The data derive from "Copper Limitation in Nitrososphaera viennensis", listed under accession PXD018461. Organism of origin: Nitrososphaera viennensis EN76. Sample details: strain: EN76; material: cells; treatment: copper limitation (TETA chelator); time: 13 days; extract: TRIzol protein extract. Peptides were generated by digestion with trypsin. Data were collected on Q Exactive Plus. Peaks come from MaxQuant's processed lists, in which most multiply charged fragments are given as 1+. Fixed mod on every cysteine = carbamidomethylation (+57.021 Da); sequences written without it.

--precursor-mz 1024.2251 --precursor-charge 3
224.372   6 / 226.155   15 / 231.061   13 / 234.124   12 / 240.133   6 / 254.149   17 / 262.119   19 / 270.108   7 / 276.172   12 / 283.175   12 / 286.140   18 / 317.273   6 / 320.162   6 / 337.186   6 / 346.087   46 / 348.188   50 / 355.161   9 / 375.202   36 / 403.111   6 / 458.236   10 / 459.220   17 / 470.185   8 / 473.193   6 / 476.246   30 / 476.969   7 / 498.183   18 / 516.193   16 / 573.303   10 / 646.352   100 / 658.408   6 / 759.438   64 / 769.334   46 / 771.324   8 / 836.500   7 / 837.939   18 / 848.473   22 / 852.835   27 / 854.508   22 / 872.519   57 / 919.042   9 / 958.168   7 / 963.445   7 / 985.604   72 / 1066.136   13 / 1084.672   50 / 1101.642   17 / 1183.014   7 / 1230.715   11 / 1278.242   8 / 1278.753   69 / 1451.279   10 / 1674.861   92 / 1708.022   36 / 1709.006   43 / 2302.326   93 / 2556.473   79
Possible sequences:
* GIDDDPGVTAFFKPGKQNVVLLLGIQGSGK, probability 90%
Share of listed intensity explained: 59%
Bonds covered: 11 of 29
Protein's organism: Nitrososphaera viennensis
Ions assigned:
646.352,y7
2302.326,y22
985.604,y10
759.438,y8
872.519,y9
1084.672,y11
348.188,y4
769.334,b8
346.087,internal-DDD
1708.022,y17
476.246,y5
854.508,y17(2+)
286.140,b3
498.183,b5-H2O
254.149,internal-PGV
459.220,y5-NH3
516.193,b5
226.155,internal-KP
231.061,internal-DD
276.172,internal-FK
283.175,internal-KPG
458.236,y5-H2O
573.303,internal-PGVTAF
1278.242,y25(2+)
270.108,internal-DPG
320.162,internal-TAF